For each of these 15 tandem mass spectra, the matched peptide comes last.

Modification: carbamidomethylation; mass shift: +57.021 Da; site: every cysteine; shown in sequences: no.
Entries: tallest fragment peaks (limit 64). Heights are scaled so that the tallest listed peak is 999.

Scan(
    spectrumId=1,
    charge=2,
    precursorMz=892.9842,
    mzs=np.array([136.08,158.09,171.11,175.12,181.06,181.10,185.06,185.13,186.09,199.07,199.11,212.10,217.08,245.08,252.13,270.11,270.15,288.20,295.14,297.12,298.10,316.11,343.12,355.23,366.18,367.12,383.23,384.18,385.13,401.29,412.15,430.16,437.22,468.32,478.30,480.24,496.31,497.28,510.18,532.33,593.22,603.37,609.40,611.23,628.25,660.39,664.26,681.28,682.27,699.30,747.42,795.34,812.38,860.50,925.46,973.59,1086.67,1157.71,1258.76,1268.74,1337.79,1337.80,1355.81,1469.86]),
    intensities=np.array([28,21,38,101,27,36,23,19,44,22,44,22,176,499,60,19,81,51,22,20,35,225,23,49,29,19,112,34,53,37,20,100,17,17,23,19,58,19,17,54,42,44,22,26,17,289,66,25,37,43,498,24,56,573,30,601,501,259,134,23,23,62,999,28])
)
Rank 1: DEANPTALLLSGAMLLR, 99%
Mods: none | Intensity explained: 90% | Backbone bonds with an ion: 15 of 16 | Organism: Sordaria macrospora
Labelled peaks: 158.09 y1-17; 171.11 internal PT-28; 175.12 y1; 181.10 internal PT-18; 185.13 internal AL; 186.09 internal AN; 199.11 internal PT; 212.10 internal NP; 217.08 a2; 245.08 b2; 252.13 internal PTA-18; 270.15 internal PTA; 288.20 y2; 298.10 b3-18; 316.11 b3; 383.23 internal PTAL; 401.29 y3; 412.15 b4-18; 430.16 b4; 496.31 internal PTALL; 510.18 b5-17; 532.33 y4; 603.37 y5; 609.40 internal PTALLL; 611.23 b6-17; 628.25 b6; 660.39 y6; 681.28 b7-18; 682.27 b7-17; 699.30 b7; 747.42 y7; 812.38 b8; 860.50 y8; 925.46 b9; 973.59 y9; 1086.67 y10; 1157.71 y11; 1258.76 y12; 1337.80 y13-18; 1355.81 y13; 1469.86 y14

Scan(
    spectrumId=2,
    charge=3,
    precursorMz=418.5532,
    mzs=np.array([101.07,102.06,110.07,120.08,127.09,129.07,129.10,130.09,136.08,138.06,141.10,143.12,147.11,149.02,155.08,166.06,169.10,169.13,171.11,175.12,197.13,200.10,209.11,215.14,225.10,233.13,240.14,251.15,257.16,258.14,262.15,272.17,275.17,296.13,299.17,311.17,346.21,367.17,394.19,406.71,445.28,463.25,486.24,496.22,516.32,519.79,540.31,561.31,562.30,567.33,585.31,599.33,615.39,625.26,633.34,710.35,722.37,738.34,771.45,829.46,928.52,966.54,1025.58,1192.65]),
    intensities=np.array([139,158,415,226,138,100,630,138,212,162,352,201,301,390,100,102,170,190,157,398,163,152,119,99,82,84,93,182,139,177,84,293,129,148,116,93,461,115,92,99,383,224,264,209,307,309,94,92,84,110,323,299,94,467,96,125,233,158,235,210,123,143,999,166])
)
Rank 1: ASHAEELAVAQK, 99%
Mods: none | Intensity explained: 34% | Backbone bonds with an ion: 9 of 11 | Organism: Sordaria macrospora
Labelled peaks: 101.07 imm(Q); 102.06 imm(E); 110.07 imm(H); 129.10 y1-18; 130.09 y1-17; 147.11 y1; 257.16 y2-18; 258.14 y2-17; 275.17 y2; 296.13 b3; 346.21 y3; 367.17 b4; 445.28 y4; 496.22 b5; 516.32 y5; 625.26 b6; 710.35 a7; 738.34 b7

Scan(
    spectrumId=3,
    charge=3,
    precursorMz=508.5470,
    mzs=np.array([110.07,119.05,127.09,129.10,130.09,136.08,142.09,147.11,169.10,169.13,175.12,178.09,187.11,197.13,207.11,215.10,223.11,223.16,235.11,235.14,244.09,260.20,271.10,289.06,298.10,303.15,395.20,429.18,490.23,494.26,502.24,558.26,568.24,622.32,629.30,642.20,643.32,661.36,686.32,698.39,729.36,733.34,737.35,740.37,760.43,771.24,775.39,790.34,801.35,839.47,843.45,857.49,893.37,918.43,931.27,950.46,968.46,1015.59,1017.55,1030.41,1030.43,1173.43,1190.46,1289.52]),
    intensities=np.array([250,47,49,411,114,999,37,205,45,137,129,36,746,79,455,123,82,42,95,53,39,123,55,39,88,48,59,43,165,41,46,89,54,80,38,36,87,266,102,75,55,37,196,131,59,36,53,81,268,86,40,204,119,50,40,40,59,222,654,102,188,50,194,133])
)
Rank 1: AYVCHCNDDEIK, 99%
Mods: only the fixed ones | Intensity explained: 38% | Backbone bonds with an ion: 7 of 11 | Organism: Sordaria macrospora
Labelled peaks: 110.07 imm(H); 129.10 y1-18; 130.09 y1-17; 136.08 imm(Y); 147.11 y1; 207.11 a2; 235.11 b2; 260.20 y2; 733.34 y6; 893.37 y7; 1030.43 y8; 1173.43 y9-17; 1190.46 y9; 1289.52 y10

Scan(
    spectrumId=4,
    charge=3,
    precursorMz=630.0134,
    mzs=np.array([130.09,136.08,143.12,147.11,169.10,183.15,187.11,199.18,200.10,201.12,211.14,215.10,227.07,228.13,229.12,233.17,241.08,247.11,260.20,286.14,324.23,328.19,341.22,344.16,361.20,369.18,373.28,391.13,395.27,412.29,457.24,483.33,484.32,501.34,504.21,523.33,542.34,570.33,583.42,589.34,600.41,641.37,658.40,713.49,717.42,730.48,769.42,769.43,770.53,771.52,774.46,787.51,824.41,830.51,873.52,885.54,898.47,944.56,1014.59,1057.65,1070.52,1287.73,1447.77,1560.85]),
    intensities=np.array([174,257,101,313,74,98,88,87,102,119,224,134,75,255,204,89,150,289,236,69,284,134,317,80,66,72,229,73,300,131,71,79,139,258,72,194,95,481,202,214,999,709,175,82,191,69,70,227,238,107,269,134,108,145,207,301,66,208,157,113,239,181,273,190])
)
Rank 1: VDILCTELAVGKPITMK, 99%
Mods: only the fixed ones | Intensity explained: 27% | Backbone bonds with an ion: 10 of 16 | Organism: Sordaria macrospora
Labelled peaks: 130.09 y1-17; 147.11 y1; 187.11 a2; 215.10 b2; 228.13 internal AVG; 328.19 b3; 341.22 internal LAVG; 391.13 internal CTE; 504.21 internal LCTE; 589.34 y5; 774.46 y7; 873.52 y8; 944.56 y9; 1057.65 y10; 1287.73 y12; 1447.77 y13; 1560.85 y14

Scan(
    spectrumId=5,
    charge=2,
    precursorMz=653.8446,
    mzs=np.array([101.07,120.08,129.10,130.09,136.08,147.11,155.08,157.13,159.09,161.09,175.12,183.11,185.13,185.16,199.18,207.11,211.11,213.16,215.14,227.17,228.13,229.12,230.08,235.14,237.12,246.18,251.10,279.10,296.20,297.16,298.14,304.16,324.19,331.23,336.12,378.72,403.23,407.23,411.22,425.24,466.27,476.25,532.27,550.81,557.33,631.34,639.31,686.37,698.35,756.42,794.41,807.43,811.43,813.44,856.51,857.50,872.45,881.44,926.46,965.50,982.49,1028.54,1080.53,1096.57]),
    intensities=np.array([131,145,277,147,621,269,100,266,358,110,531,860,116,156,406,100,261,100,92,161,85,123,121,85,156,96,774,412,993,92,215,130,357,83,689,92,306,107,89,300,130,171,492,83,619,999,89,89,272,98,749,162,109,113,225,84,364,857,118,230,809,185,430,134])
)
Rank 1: LLDSAQDLLYR, 90%
Mods: none | Intensity explained: 17% | Backbone bonds with an ion: 4 of 10 | Organism: Sordaria macrospora
Labelled peaks: 101.07 imm(Q); 136.08 imm(Y); 175.12 y1; 199.18 a2; 227.17 b2; 324.19 b3-18; 411.22 b4-18; 807.43 y6; 965.50 y8; 1080.53 y9

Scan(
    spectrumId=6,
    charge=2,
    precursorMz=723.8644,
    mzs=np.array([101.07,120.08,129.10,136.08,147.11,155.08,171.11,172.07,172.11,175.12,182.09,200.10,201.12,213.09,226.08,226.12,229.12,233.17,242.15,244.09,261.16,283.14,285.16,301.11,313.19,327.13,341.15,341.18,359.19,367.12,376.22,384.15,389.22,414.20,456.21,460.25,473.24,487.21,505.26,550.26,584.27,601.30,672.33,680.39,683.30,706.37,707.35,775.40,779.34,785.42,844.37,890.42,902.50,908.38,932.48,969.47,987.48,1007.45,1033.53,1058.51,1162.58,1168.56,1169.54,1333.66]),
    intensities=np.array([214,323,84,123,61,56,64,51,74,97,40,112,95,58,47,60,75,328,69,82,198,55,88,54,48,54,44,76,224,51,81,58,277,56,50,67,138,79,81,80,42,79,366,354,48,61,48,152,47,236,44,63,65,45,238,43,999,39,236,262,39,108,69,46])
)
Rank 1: FLQAPDGNVEAGTK, 99%
Mods: none | Intensity explained: 62% | Backbone bonds with an ion: 8 of 13 | Organism: Sordaria macrospora
Labelled peaks: 101.07 imm(Q); 120.08 imm(F); 129.10 y1-18; 147.11 y1; 172.07 internal GN; 172.11 internal QA-28; 200.10 internal QA; 201.12 internal VE-28; 213.09 internal PD; 229.12 internal VE; 233.17 a2; 242.15 internal LQ; 261.16 b2; 313.19 internal LQA; 341.15 internal APDG; 359.19 y4-17; 376.22 y4; 384.15 internal PDGN; 389.22 b3; 414.20 internal NVEA; 460.25 b4; 505.26 y5; 672.33 b6; 775.40 y8; 890.42 y9; 969.47 y10-18; 987.48 y10; 1058.51 y11; 1168.56 y12-18; 1169.54 y12-17

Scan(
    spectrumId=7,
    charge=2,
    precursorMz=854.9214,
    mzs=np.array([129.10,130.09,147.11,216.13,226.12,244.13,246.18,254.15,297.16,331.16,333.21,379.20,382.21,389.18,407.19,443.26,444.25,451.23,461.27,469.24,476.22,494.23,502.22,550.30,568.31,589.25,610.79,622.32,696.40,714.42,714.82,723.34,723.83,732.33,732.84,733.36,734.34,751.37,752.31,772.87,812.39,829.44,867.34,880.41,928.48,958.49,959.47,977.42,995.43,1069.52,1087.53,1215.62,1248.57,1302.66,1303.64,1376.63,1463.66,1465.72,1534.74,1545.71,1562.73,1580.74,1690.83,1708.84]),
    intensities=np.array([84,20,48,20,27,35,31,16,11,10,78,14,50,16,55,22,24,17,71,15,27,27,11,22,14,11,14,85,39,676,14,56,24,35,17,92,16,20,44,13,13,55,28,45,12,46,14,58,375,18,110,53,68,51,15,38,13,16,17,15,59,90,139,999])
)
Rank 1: KDYSKEEDPGVQSVK, 99%
Mods: none | Intensity explained: 89% | Backbone bonds with an ion: 12 of 14 | Organism: Sordaria macrospora
Labelled peaks: 129.10 y1-18; 130.09 y1-17; 147.11 y1; 216.13 a2; 226.12 b2-18; 244.13 b2; 246.18 y2; 254.15 internal PGV; 333.21 y3; 379.20 a3; 382.21 internal PGVQ; 389.18 b3-18; 407.19 b3; 443.26 y4-18; 444.25 y4-17; 461.27 y4; 469.24 internal PGVQS; 476.22 b4-18; 494.23 b4; 502.22 internal KEED; 568.31 internal PGVQSV; 622.32 b5; 696.40 y7-18; 714.42 y7; 732.33 b13^2+; 733.36 y13^2+; 734.34 b6-17; 751.37 b6; 772.87 b14-18^2+; 829.44 y8; 880.41 b7; 958.49 y9; 977.42 b8-18; 995.43 b8; 1069.52 y10-18; 1087.53 y10; 1215.62 y11; 1248.57 b11; 1302.66 y12; 1376.63 b12; 1463.66 b13; 1465.72 y13; 1534.74 a14; 1545.71 b14-17; 1562.73 b14; 1580.74 y14; 1708.84 precursor

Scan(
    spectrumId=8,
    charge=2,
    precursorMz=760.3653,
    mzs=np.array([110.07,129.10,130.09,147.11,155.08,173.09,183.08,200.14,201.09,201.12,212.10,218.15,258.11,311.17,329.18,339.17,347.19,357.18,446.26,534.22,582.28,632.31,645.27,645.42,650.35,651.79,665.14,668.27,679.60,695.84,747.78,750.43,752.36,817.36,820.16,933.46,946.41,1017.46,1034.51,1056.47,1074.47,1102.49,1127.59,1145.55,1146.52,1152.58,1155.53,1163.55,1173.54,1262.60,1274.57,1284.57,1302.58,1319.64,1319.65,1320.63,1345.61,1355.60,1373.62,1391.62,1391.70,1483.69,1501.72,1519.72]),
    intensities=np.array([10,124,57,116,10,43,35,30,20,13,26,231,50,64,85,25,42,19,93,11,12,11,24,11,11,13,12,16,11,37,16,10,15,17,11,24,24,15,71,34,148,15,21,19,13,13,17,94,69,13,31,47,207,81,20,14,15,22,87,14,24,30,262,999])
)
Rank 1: EAGVETSREDVEAK, 99%
Mods: none | Intensity explained: 79% | Backbone bonds with an ion: 10 of 13 | Organism: Sordaria macrospora
Labelled peaks: 129.10 y1-18; 130.09 y1-17; 147.11 y1; 173.09 a2; 183.08 b2-18; 200.14 y2-18; 201.09 b2; 201.12 y2-17; 218.15 y2; 258.11 b3; 329.18 y3-18; 339.17 b4-18; 347.19 y3; 357.18 b4; 446.26 y4; 582.28 y10^2+; 651.79 b12^2+; 695.84 y13^2+; 933.46 y8; 1034.51 y9; 1056.47 b10-18; 1074.47 b10; 1145.55 y10-18; 1146.52 y10-17; 1155.53 b11-18; 1163.55 y10; 1173.54 b11; 1284.57 b12-18; 1302.58 b12; 1319.64 y12; 1355.60 b13-18; 1373.62 b13; 1519.72 precursor

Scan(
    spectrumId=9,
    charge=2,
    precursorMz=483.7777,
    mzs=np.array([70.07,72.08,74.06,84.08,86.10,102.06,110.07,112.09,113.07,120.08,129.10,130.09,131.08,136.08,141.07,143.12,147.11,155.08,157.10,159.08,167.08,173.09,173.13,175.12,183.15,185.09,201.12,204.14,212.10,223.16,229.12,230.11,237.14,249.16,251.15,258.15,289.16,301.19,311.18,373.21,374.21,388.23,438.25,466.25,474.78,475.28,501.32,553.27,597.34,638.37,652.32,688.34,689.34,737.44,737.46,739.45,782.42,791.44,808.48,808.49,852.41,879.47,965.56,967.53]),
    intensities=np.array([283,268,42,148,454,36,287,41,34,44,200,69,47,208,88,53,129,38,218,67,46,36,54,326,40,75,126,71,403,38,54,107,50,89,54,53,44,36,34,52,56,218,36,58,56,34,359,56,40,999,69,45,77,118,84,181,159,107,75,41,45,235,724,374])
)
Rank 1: GTAVHLVNR, 99%
Mods: none | Intensity explained: 47% | Backbone bonds with an ion: 7 of 8 | Organism: Sordaria macrospora
Labelled peaks: 72.08 imm(V); 74.06 imm(T); 86.10 imm(L/I); 110.07 imm(H); 112.09 imm(R-17); 131.08 a2; 141.07 b2-18; 155.08 internal TA-18; 159.08 b2; 173.09 internal TA; 175.12 y1; 212.10 b3-18; 223.16 internal HL-28; 230.11 b3; 237.14 internal VH; 251.15 internal HL; 289.16 y2; 388.23 y3; 501.32 y4; 638.37 y5; 737.44 y6; 808.48 y7

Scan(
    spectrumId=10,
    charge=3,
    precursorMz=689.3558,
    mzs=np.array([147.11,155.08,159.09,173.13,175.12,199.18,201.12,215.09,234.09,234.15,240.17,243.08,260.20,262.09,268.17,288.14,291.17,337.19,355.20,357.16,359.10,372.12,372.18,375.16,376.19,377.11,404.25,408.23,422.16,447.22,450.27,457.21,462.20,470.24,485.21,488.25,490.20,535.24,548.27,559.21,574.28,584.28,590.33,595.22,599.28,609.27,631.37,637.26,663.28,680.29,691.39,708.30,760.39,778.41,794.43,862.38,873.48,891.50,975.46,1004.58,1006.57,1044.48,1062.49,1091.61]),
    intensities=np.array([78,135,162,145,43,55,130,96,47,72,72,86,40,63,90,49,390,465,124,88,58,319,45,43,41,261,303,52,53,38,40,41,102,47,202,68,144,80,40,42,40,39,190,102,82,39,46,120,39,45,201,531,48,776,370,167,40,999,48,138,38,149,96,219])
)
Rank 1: CTDIFAPGLSILSTWIGSK, 99%
Mods: only the fixed ones | Intensity explained: 74% | Backbone bonds with an ion: 16 of 18 | Organism: Sordaria macrospora
Labelled peaks: 147.11 y1; 155.08 internal PG; 159.09 imm(W); 173.13 internal LS-28; 201.12 internal LS; 234.09 a2; 234.15 y2; 262.09 b2; 268.17 internal PGL; 288.14 internal TW; 291.17 y3; 337.19 y6-18^2+; 355.20 internal PGLS; 357.16 internal STW-18; 359.10 b3-18; 375.16 internal STW; 376.19 internal DIF; 377.11 b3; 404.25 y4; 447.22 internal DIFA; 462.20 a4; 488.25 internal LSTW; 490.20 b4; 590.33 y5; 609.27 a5; 631.37 y12^2+; 637.26 b5; 708.30 b6; 760.39 y7-18; 778.41 y7; 862.38 b8; 873.48 y8-18; 891.50 y8; 975.46 b9; 1004.58 y9; 1044.48 b10-18; 1062.49 b10; 1091.61 y10

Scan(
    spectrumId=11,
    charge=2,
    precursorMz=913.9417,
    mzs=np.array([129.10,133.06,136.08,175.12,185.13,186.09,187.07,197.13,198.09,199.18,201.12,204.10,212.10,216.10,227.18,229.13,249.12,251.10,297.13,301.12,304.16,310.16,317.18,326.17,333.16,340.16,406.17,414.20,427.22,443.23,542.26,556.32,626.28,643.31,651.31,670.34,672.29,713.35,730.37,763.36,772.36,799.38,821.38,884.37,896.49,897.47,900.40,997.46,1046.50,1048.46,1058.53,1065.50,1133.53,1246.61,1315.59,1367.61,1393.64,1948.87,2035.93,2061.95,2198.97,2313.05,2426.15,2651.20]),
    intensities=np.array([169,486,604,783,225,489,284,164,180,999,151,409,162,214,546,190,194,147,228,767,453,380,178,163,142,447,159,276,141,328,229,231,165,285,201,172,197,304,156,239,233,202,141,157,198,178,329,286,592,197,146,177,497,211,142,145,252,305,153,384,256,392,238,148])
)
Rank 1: GQFTFLSPWWDDISK, 90%
Mods: none | Intensity explained: 13% | Backbone bonds with an ion: 6 of 14 | Organism: Sordaria macrospora
Labelled peaks: 129.10 y1-18; 186.09 b2; 333.16 b3; 763.36 y6; 1046.50 y8; 1133.53 y9; 1246.61 y10

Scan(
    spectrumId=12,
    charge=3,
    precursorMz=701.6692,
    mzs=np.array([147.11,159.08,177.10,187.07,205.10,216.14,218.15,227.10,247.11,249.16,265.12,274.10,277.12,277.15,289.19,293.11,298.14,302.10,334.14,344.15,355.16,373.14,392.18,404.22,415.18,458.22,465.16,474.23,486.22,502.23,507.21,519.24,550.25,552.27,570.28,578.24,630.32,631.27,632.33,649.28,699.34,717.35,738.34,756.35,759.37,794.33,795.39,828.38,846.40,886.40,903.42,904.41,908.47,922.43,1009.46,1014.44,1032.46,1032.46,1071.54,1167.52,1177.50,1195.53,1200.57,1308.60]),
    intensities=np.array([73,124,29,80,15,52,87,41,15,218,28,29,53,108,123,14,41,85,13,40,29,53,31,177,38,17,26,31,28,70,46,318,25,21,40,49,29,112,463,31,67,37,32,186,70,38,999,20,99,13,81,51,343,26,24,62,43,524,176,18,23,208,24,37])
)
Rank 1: DASKPEAGFEYLYLDDAAK, 99%
Mods: none | Intensity explained: 86% | Backbone bonds with an ion: 14 of 18 | Organism: Sordaria macrospora
Labelled peaks: 147.11 y1; 159.08 a2; 177.10 internal GF-28; 187.07 b2; 205.10 internal GF; 216.14 internal SK; 218.15 y2; 227.10 internal PE; 249.16 internal YL-28; 265.12 internal EY-28; 274.10 b3; 277.12 internal FE; 277.15 internal YL; 289.19 y3; 293.11 internal EY; 298.14 internal PEA; 302.10 internal DDA; 334.14 internal GFE; 344.15 internal LDD; 355.16 internal PEAG; 373.14 internal DDAA; 392.18 internal YLD; 404.22 y4; 415.18 internal LDDA; 502.23 internal PEAGF; 507.21 internal YLDD; 519.24 y5; 631.27 internal PEAGFE; 632.33 y6; 699.34 b7; 738.34 b8-18; 756.35 b8; 795.39 y7; 886.40 b9-17; 903.42 b9; 908.47 y8; 1032.46 b10; 1071.54 y9; 1195.53 b11; 1308.60 b12

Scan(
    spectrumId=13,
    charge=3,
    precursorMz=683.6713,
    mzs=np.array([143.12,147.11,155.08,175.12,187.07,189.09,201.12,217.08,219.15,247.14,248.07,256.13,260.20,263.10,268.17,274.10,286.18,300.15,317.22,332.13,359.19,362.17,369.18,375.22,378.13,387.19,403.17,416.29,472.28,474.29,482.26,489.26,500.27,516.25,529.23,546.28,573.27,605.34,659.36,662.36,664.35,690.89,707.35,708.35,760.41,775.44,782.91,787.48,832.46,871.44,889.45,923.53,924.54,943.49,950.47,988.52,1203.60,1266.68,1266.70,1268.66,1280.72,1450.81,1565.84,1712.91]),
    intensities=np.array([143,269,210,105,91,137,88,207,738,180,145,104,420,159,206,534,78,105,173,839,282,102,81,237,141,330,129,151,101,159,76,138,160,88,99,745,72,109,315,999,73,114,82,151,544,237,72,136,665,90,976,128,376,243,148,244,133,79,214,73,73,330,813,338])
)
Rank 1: SEGLISCVDGAQGIGMVDLK, 99%
Mods: only the fixed ones | Intensity explained: 36% | Backbone bonds with an ion: 13 of 19 | Organism: Sordaria macrospora
Labelled peaks: 147.11 y1; 189.09 a2; 217.08 b2; 260.20 y2; 274.10 b3; 300.15 internal EGL; 359.19 a4; 369.18 b4-18; 375.22 y3; 387.19 b4; 403.17 internal GMVD; 472.28 a5; 474.29 y4; 482.26 b5-18; 500.27 b5; 605.34 y5; 662.36 y6; 775.44 y7; 832.46 y8; 943.49 y9-17; 1203.60 y12

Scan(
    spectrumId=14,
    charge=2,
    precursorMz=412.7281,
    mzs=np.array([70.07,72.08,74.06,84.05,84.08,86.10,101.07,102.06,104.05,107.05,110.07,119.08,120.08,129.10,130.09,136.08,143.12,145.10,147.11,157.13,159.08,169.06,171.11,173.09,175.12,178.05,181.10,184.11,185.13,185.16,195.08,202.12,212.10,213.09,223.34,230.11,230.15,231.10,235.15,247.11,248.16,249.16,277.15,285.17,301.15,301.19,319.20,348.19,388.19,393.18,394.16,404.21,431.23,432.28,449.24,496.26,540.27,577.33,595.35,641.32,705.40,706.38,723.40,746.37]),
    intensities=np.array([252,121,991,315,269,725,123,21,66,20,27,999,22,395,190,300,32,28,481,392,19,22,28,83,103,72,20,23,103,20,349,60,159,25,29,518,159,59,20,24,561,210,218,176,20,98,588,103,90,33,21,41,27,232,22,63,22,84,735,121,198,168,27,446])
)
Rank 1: TQYLATK, 99%
Mods: none | Intensity explained: 72% | Backbone bonds with an ion: 6 of 6 | Organism: Sordaria macrospora
Labelled peaks: 74.06 a1; 84.05 imm(Q-17); 84.08 imm(K-17); 86.10 imm(L/I); 101.07 imm(Q); 129.10 y1-18; 130.09 y1-17; 136.08 imm(Y); 145.10 internal AT-28; 147.11 y1; 157.13 internal LA-28; 173.09 internal AT; 185.13 internal LA; 202.12 a2; 212.10 b2-18; 213.09 b2-17; 230.11 b2; 230.15 y2-18; 248.16 y2; 249.16 internal YL-28; 277.15 internal YL; 301.19 y3-18; 319.20 y3; 348.19 internal YLA; 393.18 b3; 404.21 precursor-17^2+; 432.28 y4; 449.24 internal YLAT; 577.33 y5-18; 595.35 y5; 705.40 y6-18; 706.38 y6-17; 723.40 y6

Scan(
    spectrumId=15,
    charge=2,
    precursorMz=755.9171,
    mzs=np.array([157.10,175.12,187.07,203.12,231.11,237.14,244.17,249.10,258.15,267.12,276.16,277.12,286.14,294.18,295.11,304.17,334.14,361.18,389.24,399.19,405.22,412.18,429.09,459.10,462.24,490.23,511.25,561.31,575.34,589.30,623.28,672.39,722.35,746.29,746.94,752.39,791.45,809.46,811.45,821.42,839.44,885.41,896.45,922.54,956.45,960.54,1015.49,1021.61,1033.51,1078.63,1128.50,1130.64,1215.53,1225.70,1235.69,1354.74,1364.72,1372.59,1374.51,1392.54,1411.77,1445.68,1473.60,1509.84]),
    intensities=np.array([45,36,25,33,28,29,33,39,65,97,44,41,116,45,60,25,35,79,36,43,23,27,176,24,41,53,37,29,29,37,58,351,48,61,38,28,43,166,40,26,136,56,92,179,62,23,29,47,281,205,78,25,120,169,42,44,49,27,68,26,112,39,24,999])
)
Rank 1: VGEFGVLHPSVLEK, 99%
Mods: none | Intensity explained: 41% | Backbone bonds with an ion: 12 of 13 | Organism: Sordaria macrospora
Labelled peaks: 157.10 b2; 258.15 a3; 276.16 y2; 286.14 b3; 304.17 internal FGV; 334.14 internal GEF; 389.24 y3; 462.24 a5; 490.23 b5; 575.34 y5; 589.30 b6; 672.39 y6; 791.45 y7-18; 809.46 y7; 811.45 a8; 821.42 b8-18; 839.44 b8; 922.54 y8; 1021.61 y9; 1078.63 y10; 1225.70 y11; 1235.69 b12; 1354.74 y12; 1364.72 b13; 1411.77 y13

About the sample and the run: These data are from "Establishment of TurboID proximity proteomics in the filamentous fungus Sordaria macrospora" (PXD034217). Sample species: Sordaria macrospora. Mycelium ground in liquid nitrogen, lysed, SDS-denatured; biotinylated proteins enriched on Strep-Tactin Sepharose, short SDS-PAGE, in-gel trypsin digest, C18 StageTips; nanoLC C18 50 cm, Q Exactive HF, HCD, label-free quantification (MaxQuant). Digest: trypsin. Spectra were acquired on Q Exactive HF. Fragments with a clear isotope pattern were recalculated as singly charged ions.